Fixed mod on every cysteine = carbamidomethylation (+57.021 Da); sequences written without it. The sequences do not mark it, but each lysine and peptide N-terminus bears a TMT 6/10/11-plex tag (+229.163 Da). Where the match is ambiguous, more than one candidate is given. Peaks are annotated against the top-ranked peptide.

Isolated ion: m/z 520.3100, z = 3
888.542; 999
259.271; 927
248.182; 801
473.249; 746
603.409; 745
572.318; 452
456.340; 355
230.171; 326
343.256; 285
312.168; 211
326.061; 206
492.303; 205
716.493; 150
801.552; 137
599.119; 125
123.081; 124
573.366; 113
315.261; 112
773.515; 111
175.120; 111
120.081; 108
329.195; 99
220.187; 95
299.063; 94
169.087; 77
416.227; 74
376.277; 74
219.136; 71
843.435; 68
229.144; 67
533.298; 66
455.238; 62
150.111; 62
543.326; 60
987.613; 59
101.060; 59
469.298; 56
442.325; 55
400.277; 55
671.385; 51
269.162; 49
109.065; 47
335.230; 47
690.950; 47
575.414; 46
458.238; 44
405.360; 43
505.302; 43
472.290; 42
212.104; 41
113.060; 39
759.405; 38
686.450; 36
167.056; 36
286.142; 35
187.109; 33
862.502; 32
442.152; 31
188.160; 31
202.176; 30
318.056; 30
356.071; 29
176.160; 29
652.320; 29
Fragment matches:
y1+ +R: 175.120
y3+ +PG: 329.195
y4+ +S: 416.227
y5+ +G: 473.249
y6+ +V: 572.318
y7+ +V: 671.385
y9+ +GD: 843.435
b1+ +I: 343.256
b2+ +L: 456.340
b3+ +F: 603.409
b4+ +I: 716.493
b5+ +G: 773.515
b6+ +D: 888.542
b7+ +V: 987.613
y3-NH3+: 312.168
y5-H2O+: 455.238
a1+: 315.261
a3+: 575.414
internal IGD: 286.142
Imm-F: 120.081
intact tag: 230.171
Assignment: ILFIGDVVGSPGR
Confidence: 99%
Chemical formula: C69[13C]4H120N17[15N]O19
Theoretical neutral mass: 1557.9082 Da
Precursor error: +0.0 ppm
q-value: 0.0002
Protein: 2',3'-cyclic-nucleotide 2'-phosphodiesterase (ymdB, O31775)
Observed mass: 1557.908 Da

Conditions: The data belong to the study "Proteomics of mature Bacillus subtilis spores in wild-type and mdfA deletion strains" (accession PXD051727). Biological source: Bacillus subtilis PY79. Recorded for this sample: strain: PY79; material: mature spores; extract: high pH reversed-phase peptide fraction; fraction: 8. Peptides were produced with trypsin as the protease. Acquisition instrument: Orbitrap Fusion.